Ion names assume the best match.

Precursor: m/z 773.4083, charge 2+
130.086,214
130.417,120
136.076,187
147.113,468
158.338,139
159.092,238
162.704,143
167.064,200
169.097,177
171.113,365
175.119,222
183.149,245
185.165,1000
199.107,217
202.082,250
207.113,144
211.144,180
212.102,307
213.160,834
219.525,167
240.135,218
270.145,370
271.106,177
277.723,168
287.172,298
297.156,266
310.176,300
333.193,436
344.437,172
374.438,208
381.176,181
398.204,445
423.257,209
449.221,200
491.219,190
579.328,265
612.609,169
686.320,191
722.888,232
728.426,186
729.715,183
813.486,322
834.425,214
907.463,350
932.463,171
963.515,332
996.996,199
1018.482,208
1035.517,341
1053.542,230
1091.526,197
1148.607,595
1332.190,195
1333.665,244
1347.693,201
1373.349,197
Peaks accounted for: 147.11 y1; 333.19 y2; 579.33 y4; 907.46 y7; 1035.52 y8; 1148.61 y9; 1347.69 y11; 722.89 y12(2+); 199.11 b2; 270.15 b3; 398.20 b4; 130.09 y1-17; 1018.48 y8-17; 381.18 b4-17; 171.11 a2; 297.16 internal PAQ; 159.09 W immonium
Assignment: TPAQLQVNDFVWK, probability 0.99
Precursor mass error: +2.1 ppm
Protein's organism: Flavobacterium johnsoniae
Neutral mass: 1544.802 Da
Order taken from the database: V7-D9, F10-V11

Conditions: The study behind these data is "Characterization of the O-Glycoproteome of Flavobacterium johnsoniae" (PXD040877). The material is from Flavobacterium johnsoniae UW101. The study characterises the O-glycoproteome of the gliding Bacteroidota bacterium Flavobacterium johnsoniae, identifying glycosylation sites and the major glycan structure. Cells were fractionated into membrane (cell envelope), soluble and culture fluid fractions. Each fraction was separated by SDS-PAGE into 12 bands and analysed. Experimental condition: strain: UW101; extract: SDS-PAGE gel bands, trypsin digest. Protease: trypsin. Source instrument: Orbitrap Fusion Lumos.